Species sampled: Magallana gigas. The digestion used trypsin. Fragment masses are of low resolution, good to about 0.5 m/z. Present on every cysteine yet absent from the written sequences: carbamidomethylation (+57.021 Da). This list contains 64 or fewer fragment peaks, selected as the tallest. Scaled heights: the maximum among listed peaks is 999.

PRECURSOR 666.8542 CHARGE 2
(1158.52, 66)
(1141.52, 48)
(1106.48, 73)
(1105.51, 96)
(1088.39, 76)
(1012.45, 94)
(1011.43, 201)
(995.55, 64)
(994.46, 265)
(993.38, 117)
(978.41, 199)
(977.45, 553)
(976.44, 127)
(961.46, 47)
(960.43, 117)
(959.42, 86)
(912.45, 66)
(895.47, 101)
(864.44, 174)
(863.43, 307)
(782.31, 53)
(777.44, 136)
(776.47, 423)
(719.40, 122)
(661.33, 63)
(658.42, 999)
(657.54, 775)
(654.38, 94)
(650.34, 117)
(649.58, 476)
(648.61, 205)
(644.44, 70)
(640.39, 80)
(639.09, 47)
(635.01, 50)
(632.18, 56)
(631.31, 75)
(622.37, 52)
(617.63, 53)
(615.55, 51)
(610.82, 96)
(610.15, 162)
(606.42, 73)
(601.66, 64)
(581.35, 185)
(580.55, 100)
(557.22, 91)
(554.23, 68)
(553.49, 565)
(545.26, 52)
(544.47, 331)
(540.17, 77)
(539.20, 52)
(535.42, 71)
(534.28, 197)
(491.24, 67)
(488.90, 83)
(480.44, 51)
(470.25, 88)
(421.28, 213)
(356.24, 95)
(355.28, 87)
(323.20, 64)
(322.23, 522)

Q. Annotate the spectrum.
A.
- y(2) +FR, 322.23
- y(3) +V, 421.28
- y(4) +L, 534.28
- y(6) +GQ, 719.40
- y(7) +G, 776.47
- y(8) +S, 863.43
- y(9) +N, 977.45
- y(10) +Q, 1105.51
- y(10)^2+, 553.49
- b(3) +LNQ, 356.24
- b(4) +N, 470.25
- b(5) +S, 557.22
- b(9), 912.45
- b(10) +V, 1011.43
- b(11) +F, 1158.52
- y(5)-18, 644.44
- y(9)-17, 960.43
- b(5)-18, 539.20
- b(5)-17, 540.17
- b(8)-17, 782.31
- b(9)-17, 895.47
- b(10)-17, 994.46
- b(11)-17, 1141.52
- precursor-18^2+, 657.54
- y(4) isotope, 535.42
- y(7) isotope, 777.44
- y(8) isotope, 864.44
- y(9)-17 isotope, 961.46
- y(9) isotope, 978.41
- b(10)-17 isotope, 995.55
- b(10) isotope, 1012.45
- y(10) isotope, 1106.48

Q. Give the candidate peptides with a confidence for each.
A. {"LNQNSGGQLVFR": "99%"}

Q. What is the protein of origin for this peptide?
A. Epidermal growth factor receptor substrate 15 (A0A8W8IM11), residues 494 to 505.

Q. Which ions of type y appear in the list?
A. y2, y3, y4, y6, y7, y8, y9 and y10.

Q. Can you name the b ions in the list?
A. b3, b4, b5, b9, b10 and b11.

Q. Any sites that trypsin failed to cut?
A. No missed cleavages.